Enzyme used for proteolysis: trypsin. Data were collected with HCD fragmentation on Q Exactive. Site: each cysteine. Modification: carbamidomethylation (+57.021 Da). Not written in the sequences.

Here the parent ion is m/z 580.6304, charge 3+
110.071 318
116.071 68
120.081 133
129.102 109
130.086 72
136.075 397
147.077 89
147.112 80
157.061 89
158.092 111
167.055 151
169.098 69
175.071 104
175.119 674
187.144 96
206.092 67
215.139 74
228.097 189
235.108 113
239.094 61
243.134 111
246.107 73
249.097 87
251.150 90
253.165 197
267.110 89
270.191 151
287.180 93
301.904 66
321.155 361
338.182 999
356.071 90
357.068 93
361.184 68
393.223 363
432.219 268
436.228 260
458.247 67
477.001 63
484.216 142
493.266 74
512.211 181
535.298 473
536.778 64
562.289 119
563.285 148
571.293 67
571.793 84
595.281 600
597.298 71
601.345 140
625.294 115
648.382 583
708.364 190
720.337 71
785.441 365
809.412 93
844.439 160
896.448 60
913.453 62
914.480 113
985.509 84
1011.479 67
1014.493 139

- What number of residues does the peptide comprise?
  15 residues.

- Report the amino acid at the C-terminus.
  Residue: arginine (R).

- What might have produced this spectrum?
  LRPAYQDSTIYAADR - 99%

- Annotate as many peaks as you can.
    175.119 y(1)+
  361.184 y(3)+
  432.219 y(4)+
  595.281 y(5)+
  708.364 y(6)+
  809.412 y(7)+
  896.448 y(8)+
  1011.479 y(9)+
  270.191 b(2)+
  601.345 b(5)+
  844.439 b(7)+
  158.092 y(1)-NH3+
  253.165 b(2)-NH3+
  913.453 b(8)-H2O+
  1014.493 b(9)-H2O+
  136.075 immonium Y

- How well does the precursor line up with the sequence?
  The theoretical value, m/z 580.6286, yields a relative error of +3.2 ppm.

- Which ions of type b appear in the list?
  b2, b5 and b7.

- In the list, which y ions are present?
  y1, y3, y4, y5, y6, y7, y8 and y9.